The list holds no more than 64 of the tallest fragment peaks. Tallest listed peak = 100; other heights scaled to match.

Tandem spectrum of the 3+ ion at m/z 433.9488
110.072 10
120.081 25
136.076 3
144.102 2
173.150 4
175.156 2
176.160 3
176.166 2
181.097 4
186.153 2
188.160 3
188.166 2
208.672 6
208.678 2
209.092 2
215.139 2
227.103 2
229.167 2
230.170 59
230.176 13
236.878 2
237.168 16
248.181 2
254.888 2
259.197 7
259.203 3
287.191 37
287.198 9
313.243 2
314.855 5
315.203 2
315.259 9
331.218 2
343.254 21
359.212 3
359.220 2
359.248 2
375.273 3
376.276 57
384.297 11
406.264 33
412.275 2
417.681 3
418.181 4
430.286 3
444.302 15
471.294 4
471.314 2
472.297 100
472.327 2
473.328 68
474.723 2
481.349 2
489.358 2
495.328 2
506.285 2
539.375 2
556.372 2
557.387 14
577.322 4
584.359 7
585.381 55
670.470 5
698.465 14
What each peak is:
209.092	int. EP-H2O
227.103	int. EP
230.170	whole tag
237.168	y2++
315.259	a1+
343.254	b1+
359.248	y1-NH3+
376.276	y1+
406.264	y5-NH3++
444.302	a2+
472.297	b2+
473.328	y2+
557.387	a3+
584.359	y3-H2O+
585.381	b3+
670.470	a4+
698.465	b4+
Possible peptides: {"[TMT6plex]-LELLEPK[TMT6plex]": "95%"}
Elemental formula: C55[13C]8H108N10[15N]2O16; Monoisotopic mass: 1298.8215 Da; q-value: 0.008; Protein: Vam6/Vps39-like protein (VPS39, Q96JC1); Protein positions: 759-765; Protein's organism: Homo sapiens; Precursor neutral mass: 1298.825 Da; Order not fixed by the main ion series: none

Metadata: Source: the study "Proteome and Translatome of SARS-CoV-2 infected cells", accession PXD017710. Species of origin: Homo sapiens. The sample: run type: fraction series; material: cells; fraction: 5. Digestion of the proteins employed trypsin. Acquired on Q Exactive HF with HCD.